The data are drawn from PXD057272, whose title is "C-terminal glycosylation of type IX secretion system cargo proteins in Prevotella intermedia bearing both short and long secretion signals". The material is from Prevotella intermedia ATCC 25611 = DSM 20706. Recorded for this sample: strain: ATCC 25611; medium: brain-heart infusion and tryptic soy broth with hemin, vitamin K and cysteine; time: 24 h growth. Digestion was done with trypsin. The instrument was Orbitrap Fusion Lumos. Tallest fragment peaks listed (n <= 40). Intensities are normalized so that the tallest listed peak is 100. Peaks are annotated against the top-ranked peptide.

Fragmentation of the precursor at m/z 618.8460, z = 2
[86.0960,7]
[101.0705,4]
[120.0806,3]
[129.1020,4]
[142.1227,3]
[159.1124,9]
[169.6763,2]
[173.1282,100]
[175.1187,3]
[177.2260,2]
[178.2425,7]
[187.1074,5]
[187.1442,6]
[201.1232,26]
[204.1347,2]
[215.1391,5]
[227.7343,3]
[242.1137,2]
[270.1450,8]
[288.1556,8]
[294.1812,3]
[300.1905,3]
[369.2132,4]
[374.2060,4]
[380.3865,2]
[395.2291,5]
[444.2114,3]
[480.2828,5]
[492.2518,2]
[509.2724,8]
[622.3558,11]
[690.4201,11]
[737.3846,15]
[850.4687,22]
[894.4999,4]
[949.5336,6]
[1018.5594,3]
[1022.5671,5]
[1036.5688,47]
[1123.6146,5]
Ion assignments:
- 294.1812: y(2)
- 395.2291: y(3)
- 509.2724: y(4)
- 622.3558: y(5)
- 737.3846: y(6)
- 850.4687: y(7)
- 949.5336: y(8)
- 1036.5688: y(9)
- 201.1232: b(2)
- 288.1556: b(3)
- 129.1020: y(1)-H2O
- 1018.5594: y(9)-H2O
- 270.1450: b(3)-H2O
- 369.2132: b(4)-H2O
- 173.1282: a(2)
- 159.1124: int. VS-CO
- 187.1074: int. VS
- 300.1905: int. SVI
- 444.2114: int. DLNT
- 86.0960: L/I immonium
- 120.0806: F immonium
Possible peptides:
#1 TVSVIDLNTFK, 99%
Modifications: none
Elemental formula: C56H93N13O18
Mass error: +1.0 ppm
Matched intensity: 79%
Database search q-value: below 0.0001
Order taken from the database: T1-V2, F10-K11
Likely also present: ITGAGFPIYIGK/2 at m/z 618.85, with y(2) 204.1347, b(2) 215.1391, y(4) 480.2828, y(6) 690.4201, y(10) 1022.5671, y(11) 1123.6146